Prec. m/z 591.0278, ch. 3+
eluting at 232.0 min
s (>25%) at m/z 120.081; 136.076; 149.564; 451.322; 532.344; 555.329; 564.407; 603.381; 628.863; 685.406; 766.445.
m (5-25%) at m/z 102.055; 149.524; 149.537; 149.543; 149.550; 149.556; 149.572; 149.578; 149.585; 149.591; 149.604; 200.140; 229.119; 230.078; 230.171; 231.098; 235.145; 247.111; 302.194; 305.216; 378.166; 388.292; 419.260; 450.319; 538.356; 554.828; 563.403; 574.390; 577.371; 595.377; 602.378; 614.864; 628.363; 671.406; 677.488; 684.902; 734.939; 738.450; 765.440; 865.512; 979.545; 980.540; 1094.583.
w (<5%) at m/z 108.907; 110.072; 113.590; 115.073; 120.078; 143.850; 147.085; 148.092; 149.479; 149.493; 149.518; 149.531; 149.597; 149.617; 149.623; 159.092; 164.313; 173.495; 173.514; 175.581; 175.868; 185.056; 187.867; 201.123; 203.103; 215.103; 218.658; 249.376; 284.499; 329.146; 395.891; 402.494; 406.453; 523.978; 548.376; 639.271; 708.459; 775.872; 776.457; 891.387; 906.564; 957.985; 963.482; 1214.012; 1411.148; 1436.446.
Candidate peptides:
  (+304.21)-NLAYVDNILK(+304.21) [0.99]
Precursor error: +4.5 ppm; Share of listed intensity explained: 46%; Backbone bonds with an ion: 9 of 9; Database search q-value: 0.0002; Organism: Mus musculus; Neutral mass: 1770.062 Da; Order not shown by the fragments: none
Labelled peaks: y1 451.322 | y2 564.407 | y3 677.488 | y5 906.564 | b1 419.260 | b2 532.344 | b3 603.381 | b4 766.445 | b5 865.512 | b6 980.540 | b7 1094.583 | a4 738.450 | VD internal 215.103 | DN internal 230.078 | VDN internal 329.146 | YVD internal 378.166 | imm Y 136.076 | whole tag 305.216

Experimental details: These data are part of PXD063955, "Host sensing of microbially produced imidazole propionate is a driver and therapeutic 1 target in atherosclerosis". Organism: Mus musculus. enzyme=trypsin. The instrument was Orbitrap Fusion, and the fragmentation method was HCD.